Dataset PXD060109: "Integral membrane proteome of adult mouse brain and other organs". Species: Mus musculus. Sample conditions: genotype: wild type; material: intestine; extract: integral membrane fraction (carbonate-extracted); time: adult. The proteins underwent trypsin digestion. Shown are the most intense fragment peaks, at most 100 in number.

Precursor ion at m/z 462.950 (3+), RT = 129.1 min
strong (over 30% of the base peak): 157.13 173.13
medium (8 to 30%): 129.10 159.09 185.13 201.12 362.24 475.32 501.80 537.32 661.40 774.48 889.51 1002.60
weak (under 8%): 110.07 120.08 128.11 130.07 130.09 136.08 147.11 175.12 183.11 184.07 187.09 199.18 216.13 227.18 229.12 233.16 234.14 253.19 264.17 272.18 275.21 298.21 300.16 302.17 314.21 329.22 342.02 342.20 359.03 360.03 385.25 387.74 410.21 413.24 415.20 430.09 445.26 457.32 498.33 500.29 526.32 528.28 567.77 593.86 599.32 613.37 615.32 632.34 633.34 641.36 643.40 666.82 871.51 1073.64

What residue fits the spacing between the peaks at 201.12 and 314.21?
The residue matching the gap of 113.09 is leucine or isoleucine (L/I), residue mass 113.08.

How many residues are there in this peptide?
Residue count: 12.

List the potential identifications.
SLLAIDLWLSKK
Conf.: 99%

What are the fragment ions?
{"129.10": "y1-H2O", "130.09": "y1-NH3", "147.11": "y1", "157.13": "LA-CO internal", "159.09": "imm. W", "173.13": "a2", "183.11": "b2-H2O", "185.13": "LA internal", "199.18": "LL-CO internal", "201.12": "b2", "216.13": "SK internal", "227.18": "LL internal", "229.12": "ID internal", "275.21": "y2", "298.21": "LLA internal", "300.16": "AID internal", "314.21": "b3", "329.22": "LSK internal", "342.20": "IDL internal", "362.24": "y3", "385.25": "b4", "387.74": "y6 2+", "413.24": "LAID internal", "415.20": "DLW internal", "445.26": "y7 2+", "457.32": "y4-H2O", "475.32": "y4", "498.33": "b5", "500.29": "LWLS internal", "501.80": "y8 2+", "528.28": "IDLW internal", "537.32": "y9 2+", "593.86": "y10 2+", "661.40": "y5", "774.48": "y6", "871.51": "y7-H2O", "889.51": "y7", "1002.60": "y8", "1073.64": "y9"}

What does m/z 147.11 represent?
m/z 147.11 is identified as y1, representing the last residue (K), charge 1+.

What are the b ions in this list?
b2, b3, b4 and b5.

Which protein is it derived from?
Polyisoprenoid diphosphate/phosphate phosphohydrolase PLPP6 (Plpp6, Q9D4F2), residues 102 to 113.